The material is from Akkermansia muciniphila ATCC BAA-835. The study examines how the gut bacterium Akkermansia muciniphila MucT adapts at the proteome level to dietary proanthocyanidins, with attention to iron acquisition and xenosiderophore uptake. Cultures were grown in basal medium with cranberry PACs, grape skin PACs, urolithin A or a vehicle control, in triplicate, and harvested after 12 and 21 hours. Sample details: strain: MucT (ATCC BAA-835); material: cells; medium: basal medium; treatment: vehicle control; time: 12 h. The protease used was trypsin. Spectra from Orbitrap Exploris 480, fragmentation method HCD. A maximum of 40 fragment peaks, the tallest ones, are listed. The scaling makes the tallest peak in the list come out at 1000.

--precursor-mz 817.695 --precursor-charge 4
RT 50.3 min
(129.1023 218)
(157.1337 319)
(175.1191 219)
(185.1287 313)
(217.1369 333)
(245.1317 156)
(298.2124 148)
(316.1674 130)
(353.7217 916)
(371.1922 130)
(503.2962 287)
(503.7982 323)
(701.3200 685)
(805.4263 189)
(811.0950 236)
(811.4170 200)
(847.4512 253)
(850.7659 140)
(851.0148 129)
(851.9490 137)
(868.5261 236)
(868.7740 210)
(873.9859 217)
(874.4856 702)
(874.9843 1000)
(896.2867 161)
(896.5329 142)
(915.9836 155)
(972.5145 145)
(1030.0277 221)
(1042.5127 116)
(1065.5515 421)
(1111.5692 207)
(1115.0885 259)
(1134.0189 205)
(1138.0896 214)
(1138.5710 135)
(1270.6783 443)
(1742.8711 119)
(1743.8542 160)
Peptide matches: {"MLAAIDLPTLVADLQEQLDNTNSKQNKRK": "90%"}
Monoisotopic mass: 3266.7293 Da | Explained intensity: 27% | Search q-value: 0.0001 | Protein: DNA-directed RNA polymerase subunit beta' (rpoC, B2UQY1) | Species: Akkermansia muciniphila | Observed mass: 3266.751 Da | Order not fixed by the main ion series: M1-L2, A4-L7, P8-L10, E16-K29
Fragment matches: 129.1023 is y1-H2O, 217.1369 is a2, 245.1317 is b2, 316.1674 is b3, 371.1922 is int(LQE), 847.4512 is y22+++, 851.9490 is y14++, 915.9836 is y15++, 972.5145 is y16++, 1030.0277 is y17++, 1065.5515 is y18++, 1115.0885 is y19++, 1270.6783 is y22++